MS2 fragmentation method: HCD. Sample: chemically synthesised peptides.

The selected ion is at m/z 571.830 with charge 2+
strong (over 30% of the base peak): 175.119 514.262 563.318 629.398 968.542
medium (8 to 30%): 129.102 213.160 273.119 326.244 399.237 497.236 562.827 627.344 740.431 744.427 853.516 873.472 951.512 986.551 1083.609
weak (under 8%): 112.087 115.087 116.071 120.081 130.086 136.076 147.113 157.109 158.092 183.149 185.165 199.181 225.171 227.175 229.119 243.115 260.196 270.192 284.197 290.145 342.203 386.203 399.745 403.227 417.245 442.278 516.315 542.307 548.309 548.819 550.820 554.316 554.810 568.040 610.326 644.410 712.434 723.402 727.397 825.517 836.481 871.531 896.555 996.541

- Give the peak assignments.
  112.087 R-NH3 immonium, 157.109 y1-H2O, 158.092 y1-NH3, 175.119 y1, 199.181 int. LL-CO, 227.175 int. LL, 229.119 int. DL, 270.192 b2, 273.119 y2-NH3, 290.145 y2, 342.203 int. DLL, 386.203 y3-NH3, 399.237 b3, 403.227 y3, 497.236 b4-NH3, 514.262 b4, 516.315 y4, 562.827 parent-H2O^2, 563.318 parent-NH3^2, 610.326 b5-NH3, 627.344 b5, 629.398 y5, 712.434 a6, 723.402 b6-NH3, 727.397 y6-NH3, 740.431 b6, 744.427 y6, 825.517 a7, 836.481 b7-NH3, 853.516 b7, 873.472 y7, 951.512 b8-NH3, 968.542 b8, 986.551 y8

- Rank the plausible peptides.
  RLEDLLLDR [firm]

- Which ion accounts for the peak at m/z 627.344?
  Peak m/z 627.344 -> b5: the first 5 residues (RLEDL), charge 1+.